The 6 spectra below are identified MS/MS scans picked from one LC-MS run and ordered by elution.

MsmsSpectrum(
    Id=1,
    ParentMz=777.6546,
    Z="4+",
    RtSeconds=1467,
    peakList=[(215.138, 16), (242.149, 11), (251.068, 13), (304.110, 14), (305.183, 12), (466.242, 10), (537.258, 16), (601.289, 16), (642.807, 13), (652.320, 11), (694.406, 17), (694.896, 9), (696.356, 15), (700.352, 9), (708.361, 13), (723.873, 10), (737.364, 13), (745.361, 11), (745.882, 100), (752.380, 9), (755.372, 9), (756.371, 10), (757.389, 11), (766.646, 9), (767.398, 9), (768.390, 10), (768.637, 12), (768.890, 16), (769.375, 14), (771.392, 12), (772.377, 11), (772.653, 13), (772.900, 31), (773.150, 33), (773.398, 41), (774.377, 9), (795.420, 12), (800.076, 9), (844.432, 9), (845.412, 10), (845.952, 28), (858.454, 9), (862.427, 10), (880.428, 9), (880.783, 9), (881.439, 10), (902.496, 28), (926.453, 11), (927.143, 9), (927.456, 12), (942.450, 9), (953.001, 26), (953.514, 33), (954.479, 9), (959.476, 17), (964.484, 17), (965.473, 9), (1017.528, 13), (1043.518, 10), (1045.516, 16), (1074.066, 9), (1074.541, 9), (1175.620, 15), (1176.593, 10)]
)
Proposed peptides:
1. TINHLEHNNQTLTSDKNRLTVELESAK as its M+2 isotope (fairly confident)
Theoretical neutral mass: 3104.5851 Da
Annotation: b2 = 215.138; y3 = 305.183; b4 = 466.242; b9^2+ = 537.258; b10^2+ = 601.289; b11-18^2+ = 642.807; y12^2+ = 694.406; b6 = 708.361; prec-18^4+ = 772.653; prec-17^4+ = 772.900; prec-17^4+ 13C = 773.150; prec-17^4+ 13C2 = 773.398; y14^2+ = 795.420; y21^3+ = 800.076; b7 = 845.412; y15^2+ = 845.952; y8-18 = 858.454; y23^3+ = 880.783; y16^2+ = 902.496; b8-17 = 942.450; y17^2+ = 953.001; b8 = 959.476; y25^3+ = 964.484; y19^2+ = 1074.066

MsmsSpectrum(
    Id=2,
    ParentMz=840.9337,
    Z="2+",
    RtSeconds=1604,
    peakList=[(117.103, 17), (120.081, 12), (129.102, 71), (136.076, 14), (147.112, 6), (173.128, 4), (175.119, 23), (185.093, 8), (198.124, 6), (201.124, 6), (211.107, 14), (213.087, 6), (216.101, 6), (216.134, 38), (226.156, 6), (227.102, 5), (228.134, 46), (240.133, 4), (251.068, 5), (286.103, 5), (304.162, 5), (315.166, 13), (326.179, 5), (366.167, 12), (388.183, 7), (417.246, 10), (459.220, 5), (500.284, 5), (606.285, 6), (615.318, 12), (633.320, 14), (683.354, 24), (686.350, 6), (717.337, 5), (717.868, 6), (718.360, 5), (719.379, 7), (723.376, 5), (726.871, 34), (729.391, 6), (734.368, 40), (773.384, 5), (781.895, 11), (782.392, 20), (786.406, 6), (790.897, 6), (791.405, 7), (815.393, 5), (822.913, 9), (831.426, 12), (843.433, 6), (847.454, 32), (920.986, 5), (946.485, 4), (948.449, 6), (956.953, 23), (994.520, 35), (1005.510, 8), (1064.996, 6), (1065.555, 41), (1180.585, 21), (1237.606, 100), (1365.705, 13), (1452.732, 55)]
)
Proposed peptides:
1. VQSKGDAFITSEIER as its M+1 isotope (confident)
Theoretical neutral mass: 1678.8526 Da
Annotation: F immonium = 120.081; y1 = 175.119; internal-SK-18 = 198.124; b2-17 = 211.107; internal-SK = 216.134; b2 = 228.134; y2 = 304.162; b3 = 315.166; internal-SKGD = 388.183; y3 = 417.246; b5 = 500.284; y5 = 633.320; y12^2+ = 683.354; b7 = 686.350; y6-17 = 717.337; y13-18^2+ = 717.868; y13-17^2+ = 718.360; y13^2+ = 726.871; y6 = 734.368; y14-18^2+ = 781.895; y14-17^2+ = 782.392; y14^2+ = 790.897; y14^2+ 13C = 791.405; prec-18^2+ = 831.426; y7 = 847.454; y8 = 994.520; y9 = 1065.555; y10 = 1180.585; y11 = 1237.606; y12 = 1365.705; y13 = 1452.732

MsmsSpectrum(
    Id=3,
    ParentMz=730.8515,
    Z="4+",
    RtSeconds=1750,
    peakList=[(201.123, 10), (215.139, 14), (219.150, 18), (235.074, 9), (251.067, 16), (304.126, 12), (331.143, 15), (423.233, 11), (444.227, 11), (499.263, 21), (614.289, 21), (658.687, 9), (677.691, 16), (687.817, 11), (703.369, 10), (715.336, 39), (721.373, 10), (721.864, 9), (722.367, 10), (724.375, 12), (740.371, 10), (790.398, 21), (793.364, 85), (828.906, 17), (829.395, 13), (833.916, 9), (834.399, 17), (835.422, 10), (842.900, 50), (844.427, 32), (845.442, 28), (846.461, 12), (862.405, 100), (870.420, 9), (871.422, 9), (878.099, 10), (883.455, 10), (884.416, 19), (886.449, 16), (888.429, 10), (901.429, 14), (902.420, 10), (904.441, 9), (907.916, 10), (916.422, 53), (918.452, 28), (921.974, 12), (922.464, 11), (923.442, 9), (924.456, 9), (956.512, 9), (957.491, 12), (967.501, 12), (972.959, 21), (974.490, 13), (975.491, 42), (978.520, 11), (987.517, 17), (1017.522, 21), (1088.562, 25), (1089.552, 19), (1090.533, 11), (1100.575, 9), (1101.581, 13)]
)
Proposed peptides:
1. VFDEKNGDRPESPNVM(ox)IIFTDGGTHK as its M+1 isotope (fairly confident)
Theoretical neutral mass: 2918.3869 Da
Annotation: a2 = 219.150; y5 = 499.263; y6 = 614.289; b12^2+ = 687.817; y7 = 715.336; b14^2+ = 793.364; b15^2+ = 842.900; y8 = 862.405; b16^2+ = 916.422; b17^2+ = 972.959; y9 = 975.491

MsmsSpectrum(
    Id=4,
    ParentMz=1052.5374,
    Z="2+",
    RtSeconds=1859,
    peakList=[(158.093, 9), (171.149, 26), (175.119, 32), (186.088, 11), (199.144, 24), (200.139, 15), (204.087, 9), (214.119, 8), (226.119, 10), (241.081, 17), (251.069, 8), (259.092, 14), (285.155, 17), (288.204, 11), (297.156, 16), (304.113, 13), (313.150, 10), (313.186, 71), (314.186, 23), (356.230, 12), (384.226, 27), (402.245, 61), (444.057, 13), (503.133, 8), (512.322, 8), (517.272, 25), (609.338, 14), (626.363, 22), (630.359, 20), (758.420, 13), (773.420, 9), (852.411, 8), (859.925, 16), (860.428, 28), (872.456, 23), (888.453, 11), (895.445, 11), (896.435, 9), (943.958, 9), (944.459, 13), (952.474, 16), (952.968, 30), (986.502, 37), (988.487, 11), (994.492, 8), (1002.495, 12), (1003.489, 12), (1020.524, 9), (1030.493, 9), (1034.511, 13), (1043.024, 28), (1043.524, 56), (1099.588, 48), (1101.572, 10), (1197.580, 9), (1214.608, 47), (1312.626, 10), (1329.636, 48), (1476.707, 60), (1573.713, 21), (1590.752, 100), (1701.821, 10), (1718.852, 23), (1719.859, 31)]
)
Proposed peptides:
1. VVNAKNFDDLNNQLDDIR as its M+1 isotope (fairly confident)
Theoretical neutral mass: 2102.0392 Da
Annotation: y1-17 = 158.093; a2 = 171.149; y1 = 175.119; b2 = 199.144; internal-VNA = 285.155; y2 = 288.204; b3 = 313.186; internal-NAK = 314.186; a4 = 356.230; b4 = 384.226; b5 = 512.322; b6-17 = 609.338; b6 = 626.363; b7 = 773.420; y14^2+ = 860.428; b8 = 888.453; y16-18^2+ = 943.958; y16-17^2+ = 944.459; y16^2+ = 952.968; y17^2+ = 1002.495; b9 = 1003.489; prec-18^2+ = 1043.024; prec-17^2+ = 1043.524; y10-18 = 1197.580; y11-18 = 1312.626; y13-18 = 1573.713; y14-18 = 1701.821; y14 = 1719.859

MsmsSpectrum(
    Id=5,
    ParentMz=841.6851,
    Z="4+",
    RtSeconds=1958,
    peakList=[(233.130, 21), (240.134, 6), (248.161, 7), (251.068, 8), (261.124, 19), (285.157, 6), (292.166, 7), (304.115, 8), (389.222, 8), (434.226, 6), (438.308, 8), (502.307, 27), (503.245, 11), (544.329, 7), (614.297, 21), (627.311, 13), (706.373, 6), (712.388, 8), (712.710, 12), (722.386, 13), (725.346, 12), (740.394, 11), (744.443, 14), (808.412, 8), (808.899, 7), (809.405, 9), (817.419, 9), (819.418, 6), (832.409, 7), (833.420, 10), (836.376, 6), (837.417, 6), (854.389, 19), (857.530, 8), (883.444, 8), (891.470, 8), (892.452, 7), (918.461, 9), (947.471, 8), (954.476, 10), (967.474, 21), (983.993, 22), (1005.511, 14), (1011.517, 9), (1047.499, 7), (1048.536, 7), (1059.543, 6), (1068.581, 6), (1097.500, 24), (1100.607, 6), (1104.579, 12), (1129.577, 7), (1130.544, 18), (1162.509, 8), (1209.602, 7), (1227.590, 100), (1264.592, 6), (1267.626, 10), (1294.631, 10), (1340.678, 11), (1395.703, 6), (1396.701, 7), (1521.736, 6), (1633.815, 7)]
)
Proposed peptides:
1. M(ox)LKIPYENVYKPGTDQKLPYIEYQGETK as its M+2 isotope (confident)
Theoretical neutral mass: 3360.6952 Da
Annotation: a2 = 233.130; y2 = 248.161; b2 = 261.124; internal-YK = 292.166; b3 = 389.222; y4 = 434.226; b4-64 = 438.308; b4 = 502.307; y10^2+ = 614.297; internal-PGTDQK = 627.311; b18^3+ = 712.388; y6 = 725.346; b14-17^2+ = 817.419; y7-18 = 836.376; y7 = 854.389; b15^2+ = 883.444; b7 = 891.470; b16^2+ = 947.471; y8 = 967.474; y17^2+ = 983.993; b8 = 1005.511; b17^2+ = 1011.517; b18-17^2+ = 1059.543; b9 = 1104.579; y19^2+ = 1129.577; y9 = 1130.544; y10 = 1227.590; b10 = 1267.626; y11 = 1340.678; b14-17 = 1633.815

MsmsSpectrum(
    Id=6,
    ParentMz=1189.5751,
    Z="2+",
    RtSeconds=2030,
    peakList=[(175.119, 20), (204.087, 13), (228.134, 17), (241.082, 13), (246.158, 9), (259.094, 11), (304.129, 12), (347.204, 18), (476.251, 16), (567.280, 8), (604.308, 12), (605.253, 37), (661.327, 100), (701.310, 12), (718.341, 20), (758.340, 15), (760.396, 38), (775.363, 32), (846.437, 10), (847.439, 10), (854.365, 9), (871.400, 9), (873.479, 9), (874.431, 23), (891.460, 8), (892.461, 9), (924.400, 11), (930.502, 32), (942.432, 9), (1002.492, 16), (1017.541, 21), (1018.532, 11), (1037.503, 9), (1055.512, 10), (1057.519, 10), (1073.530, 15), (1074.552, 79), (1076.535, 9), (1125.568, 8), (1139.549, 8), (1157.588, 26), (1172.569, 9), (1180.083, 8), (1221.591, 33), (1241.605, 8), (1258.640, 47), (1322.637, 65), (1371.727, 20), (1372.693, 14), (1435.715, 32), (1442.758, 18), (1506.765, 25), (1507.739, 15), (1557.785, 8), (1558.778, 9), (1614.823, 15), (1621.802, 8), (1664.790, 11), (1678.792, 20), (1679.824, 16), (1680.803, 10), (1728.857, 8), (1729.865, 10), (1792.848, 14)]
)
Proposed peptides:
1. GLGLDENGDALTM(ox)GSGLVGQETAR as its M+1 isotope (confident)
Theoretical neutral mass: 2376.1227 Da
Annotation: y1 = 175.119; b3 = 228.134; y2 = 246.158; y3 = 347.204; y4 = 476.251; b6-18 = 567.280; y5 = 604.308; y6 = 661.327; y7 = 760.396; b9-17 = 854.365; y8 = 873.479; b10-18 = 924.400; y9 = 930.502; b10 = 942.432; y10 = 1017.541; b11-18 = 1037.503; b11 = 1055.512; y11-17 = 1057.519; y11 = 1074.552; y12-64 = 1157.588; prec-18^2+ = 1180.083; y12 = 1221.591; y13-64 = 1258.640; y13 = 1322.637; y14-64 = 1371.727; y14 = 1435.715; y15-64 = 1442.758; y15 = 1506.765; y16-64 = 1557.785; y16-64 13C = 1558.778; y16 = 1621.802; y17 = 1678.792; y18-64 = 1728.857; y18-64 13C = 1729.865; y18 = 1792.848

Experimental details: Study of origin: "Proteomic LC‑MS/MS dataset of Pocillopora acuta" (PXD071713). In terms of species, the sample is from Pocillopora acuta. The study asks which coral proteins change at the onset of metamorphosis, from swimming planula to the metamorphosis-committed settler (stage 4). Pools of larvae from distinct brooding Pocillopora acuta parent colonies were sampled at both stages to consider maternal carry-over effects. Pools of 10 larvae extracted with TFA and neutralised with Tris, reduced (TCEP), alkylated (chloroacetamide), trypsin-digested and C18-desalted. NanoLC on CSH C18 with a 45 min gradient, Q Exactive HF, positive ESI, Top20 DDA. Sample conditions: material: whole larvae (pool of 10); time: planula larva. The peptides come from proteins digested with trypsin. The instrument was Q Exactive HF, and the fragmentation method was HCD.